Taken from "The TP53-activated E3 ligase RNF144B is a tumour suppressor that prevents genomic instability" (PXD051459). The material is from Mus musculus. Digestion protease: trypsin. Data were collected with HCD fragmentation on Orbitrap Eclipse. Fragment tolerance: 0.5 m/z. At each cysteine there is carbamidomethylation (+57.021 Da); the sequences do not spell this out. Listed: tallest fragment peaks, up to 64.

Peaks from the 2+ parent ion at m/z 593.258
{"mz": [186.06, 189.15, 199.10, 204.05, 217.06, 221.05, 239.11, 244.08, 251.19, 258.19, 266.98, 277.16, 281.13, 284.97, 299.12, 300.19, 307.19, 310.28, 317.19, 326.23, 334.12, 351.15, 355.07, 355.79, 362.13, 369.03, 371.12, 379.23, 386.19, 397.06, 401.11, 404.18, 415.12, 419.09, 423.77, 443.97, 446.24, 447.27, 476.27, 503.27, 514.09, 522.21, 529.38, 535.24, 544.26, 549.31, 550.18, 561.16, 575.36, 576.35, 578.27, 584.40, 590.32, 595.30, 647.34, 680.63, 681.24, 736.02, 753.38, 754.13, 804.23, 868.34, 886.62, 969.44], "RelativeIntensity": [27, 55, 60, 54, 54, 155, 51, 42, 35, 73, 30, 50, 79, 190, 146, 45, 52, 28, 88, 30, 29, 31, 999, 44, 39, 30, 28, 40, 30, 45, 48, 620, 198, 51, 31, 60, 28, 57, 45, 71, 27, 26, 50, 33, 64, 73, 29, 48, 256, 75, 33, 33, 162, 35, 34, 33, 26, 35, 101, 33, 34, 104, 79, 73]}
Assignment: ESTDYSVPCK
Confidence: secure, 99%
Modified residues: only the fixed ones; Chemical formula: C49H76N12O20S; Explained intensity: 30%; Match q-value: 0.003; Observed mass: 1184.501 Da
Assigned peaks:
a2+	189.15
b2-H2O+	199.10
b2+	217.06
y2+	307.19
y3-H2O+	386.19
y3+	404.18
b4-H2O+	415.12
y4+	503.27
b5-H2O+	578.27
y5+	590.32
y6+	753.38
y7+	868.34
y8+	969.44